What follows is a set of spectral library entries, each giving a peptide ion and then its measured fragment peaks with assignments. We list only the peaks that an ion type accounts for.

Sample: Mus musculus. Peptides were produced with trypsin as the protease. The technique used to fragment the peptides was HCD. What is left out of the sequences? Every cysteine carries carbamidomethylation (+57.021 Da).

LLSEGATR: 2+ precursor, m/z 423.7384
175.119 144 y1
199.181 428 a2
227.174 103 b2
259.139 73 y2-NH3
274.104 277 internal SEG
404.225 327 y4
533.272 143 y5
620.301 999 y6
733.387 301 y7
P(correct): 99%

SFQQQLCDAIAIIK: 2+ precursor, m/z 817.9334
120.081 472 imm. F
147.113 332 y1
207.112 999 a2
373.280 396 y3
444.320 666 y4
903.500 692 y8
1016.578 536 y9
1144.635 426 y10
1272.682 396 y11
P(correct): 99%

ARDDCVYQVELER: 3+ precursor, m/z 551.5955
136.076 999 imm. Y
417.244 197 y3
458.199 340 b4
546.290 518 y4
618.229 810 b5
645.355 883 y5
689.306 510 a6
717.298 910 b6
756.389 278 y6-NH3
773.412 457 y6
880.367 230 b7
936.482 383 y7
P(correct): 99%

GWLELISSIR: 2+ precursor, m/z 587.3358
175.119 180 y1
216.112 295 a2
243.134 144 internal LE
244.108 520 b2
462.267 270 y4
575.350 499 y5
688.435 602 y6
817.478 999 y7
930.563 743 y8
P(correct): 99%